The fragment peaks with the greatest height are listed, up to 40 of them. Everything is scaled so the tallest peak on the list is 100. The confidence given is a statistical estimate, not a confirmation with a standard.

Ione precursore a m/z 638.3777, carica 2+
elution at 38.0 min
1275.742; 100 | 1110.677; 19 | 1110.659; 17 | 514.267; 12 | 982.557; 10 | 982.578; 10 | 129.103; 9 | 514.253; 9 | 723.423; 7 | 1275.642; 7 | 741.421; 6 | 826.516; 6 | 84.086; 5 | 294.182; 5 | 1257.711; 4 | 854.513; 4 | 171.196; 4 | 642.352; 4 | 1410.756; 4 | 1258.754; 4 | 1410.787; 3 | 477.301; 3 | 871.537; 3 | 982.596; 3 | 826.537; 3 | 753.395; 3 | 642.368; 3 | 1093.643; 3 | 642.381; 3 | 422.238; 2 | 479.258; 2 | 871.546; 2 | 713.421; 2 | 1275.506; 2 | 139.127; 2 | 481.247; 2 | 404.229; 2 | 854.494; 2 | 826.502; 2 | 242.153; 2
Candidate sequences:
1. RELDKVLQKF, secure, 99%
Modifications: none
Bond coverage: 6 of 9
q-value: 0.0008
Neutral mass: 1274.741 Da
Residues whose order the peaks leave open: R1-D4
Fragment ions:
- 294.182: y2
- 422.238: y3
- 514.267: b4
- 642.352: b5
- 741.421: b6
- 854.513: b7
- 982.578: b8
- 1110.659: b9
- 404.229: y3-H2O
- 723.423: b6-H2O
- 1093.643: b9-NH3
- 826.516: a7
- 1275.742: p

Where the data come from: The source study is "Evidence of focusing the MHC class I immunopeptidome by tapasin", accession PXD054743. Sample origin: Homo sapiens. Recorded for this sample: strain: LCL 721.220; material: B-lymphoblast cell line; genotype: HLA-B*44:02 with tapasin; extract: MHC class I immunoaffinity purified peptides, acid eluted; fraction: 8. Measurement was carried out with no protease digestion. The experiment used TripleTOF 5600 as its mass spectrometer.